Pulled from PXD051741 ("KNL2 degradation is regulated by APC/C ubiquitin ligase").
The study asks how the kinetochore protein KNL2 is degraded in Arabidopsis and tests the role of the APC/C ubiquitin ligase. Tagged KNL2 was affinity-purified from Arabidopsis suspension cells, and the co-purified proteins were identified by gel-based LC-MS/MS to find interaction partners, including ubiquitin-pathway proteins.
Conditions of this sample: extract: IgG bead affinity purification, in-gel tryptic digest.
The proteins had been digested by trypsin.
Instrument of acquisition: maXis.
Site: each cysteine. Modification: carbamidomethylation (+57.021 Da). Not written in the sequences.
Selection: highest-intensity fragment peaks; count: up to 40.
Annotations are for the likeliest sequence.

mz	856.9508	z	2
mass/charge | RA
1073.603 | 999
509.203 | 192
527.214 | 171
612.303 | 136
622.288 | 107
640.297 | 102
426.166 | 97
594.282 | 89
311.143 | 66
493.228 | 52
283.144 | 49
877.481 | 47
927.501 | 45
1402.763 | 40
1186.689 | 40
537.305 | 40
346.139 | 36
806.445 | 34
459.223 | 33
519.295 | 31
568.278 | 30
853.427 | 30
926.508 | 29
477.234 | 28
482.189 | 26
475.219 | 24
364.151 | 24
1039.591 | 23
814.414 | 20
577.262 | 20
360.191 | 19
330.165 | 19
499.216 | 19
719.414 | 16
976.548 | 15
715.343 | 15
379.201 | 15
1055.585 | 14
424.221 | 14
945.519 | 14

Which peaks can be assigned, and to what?
y10: 1073.603
b4-H2O: 509.203
b4: 527.214
a5: 612.303
b5-H2O: 622.288
b5: 640.297
b3: 426.166
a2: 283.144
y8: 877.481
y13: 1402.763
y11: 1186.689
y10++: 537.305
internal FDT-H2O: 346.139
y7: 806.445
y4: 519.295
internal FDTI: 477.234
internal FDT: 364.151
internal DTI: 330.165
a4: 499.216
y6: 719.414
y9: 976.548
y10-H2O: 1055.585

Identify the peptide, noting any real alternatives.
YFDTIPVASSICVLK, probability 99%

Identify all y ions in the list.
y4, y6, y7, y8, y9, y10, y11 and y13.